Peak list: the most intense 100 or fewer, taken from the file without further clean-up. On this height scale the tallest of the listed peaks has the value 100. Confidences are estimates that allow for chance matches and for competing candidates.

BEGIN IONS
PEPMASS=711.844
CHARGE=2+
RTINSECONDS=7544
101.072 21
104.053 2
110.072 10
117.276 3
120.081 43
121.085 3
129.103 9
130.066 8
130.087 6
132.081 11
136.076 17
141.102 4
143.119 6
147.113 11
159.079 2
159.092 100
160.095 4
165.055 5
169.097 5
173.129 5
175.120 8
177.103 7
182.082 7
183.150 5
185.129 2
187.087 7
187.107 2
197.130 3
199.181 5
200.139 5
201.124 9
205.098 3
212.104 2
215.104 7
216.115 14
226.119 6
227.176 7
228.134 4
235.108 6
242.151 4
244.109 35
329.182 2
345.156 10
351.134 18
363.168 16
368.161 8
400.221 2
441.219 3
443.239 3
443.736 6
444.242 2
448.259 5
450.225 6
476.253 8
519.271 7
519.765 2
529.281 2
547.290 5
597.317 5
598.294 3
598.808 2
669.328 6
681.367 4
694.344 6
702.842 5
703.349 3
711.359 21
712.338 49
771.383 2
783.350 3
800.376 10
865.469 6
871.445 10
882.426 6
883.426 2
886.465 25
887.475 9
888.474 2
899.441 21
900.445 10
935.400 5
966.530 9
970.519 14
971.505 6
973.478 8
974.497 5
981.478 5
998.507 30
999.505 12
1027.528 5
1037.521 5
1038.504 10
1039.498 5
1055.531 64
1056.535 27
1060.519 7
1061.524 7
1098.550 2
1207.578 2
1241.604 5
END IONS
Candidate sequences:
1. QTGRPEMVVGWY (0.99)
Modified residues: none; Theoretical neutral mass: 1421.6762 Da; Share of listed intensity explained: 49%; Bonds covered: 7 of 11; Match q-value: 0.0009; Order taken from the database: Q1-R4, P5-E6
Annotated peaks:
m/z 101.07: a1
m/z 104.05: imm M
m/z 136.08: imm Y
m/z 159.09: imm W
m/z 160.10: imm W M+1
m/z 182.08: y1
m/z 212.10: b2-H2O
m/z 216.12: internal GW-CO
m/z 244.11: internal GW
m/z 368.16: y2
m/z 441.22: b8-H2O^2
m/z 443.24: b4
m/z 450.23: b8^2
m/z 519.27: b10-H2O^2
m/z 519.77: b10-NH3^2
m/z 669.33: b6
m/z 702.84: precursor-H2O^2
m/z 703.35: precursor-H2O^2 M+1
m/z 783.35: b7-NH3
m/z 800.38: b7
m/z 871.45: a8
m/z 882.43: b8-NH3
m/z 883.43: b8-NH3 M+1
m/z 899.44: b8
m/z 900.45: b8 M+1
m/z 970.52: a9
m/z 981.48: b9-NH3
m/z 998.51: b9
m/z 999.51: b9 M+1
m/z 1037.52: b10-H2O
m/z 1038.50: b10-NH3
m/z 1055.53: b10
m/z 1056.54: b10 M+1
m/z 1241.60: b11

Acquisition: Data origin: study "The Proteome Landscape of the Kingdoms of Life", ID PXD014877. Recorded for this sample: organism: Gallus gallus; fraction: high-pH fraction 7. Proteins were subjected to digestion with trypsin. The peptide ions were fragmented by HCD; the mass spectrometer was Q Exactive.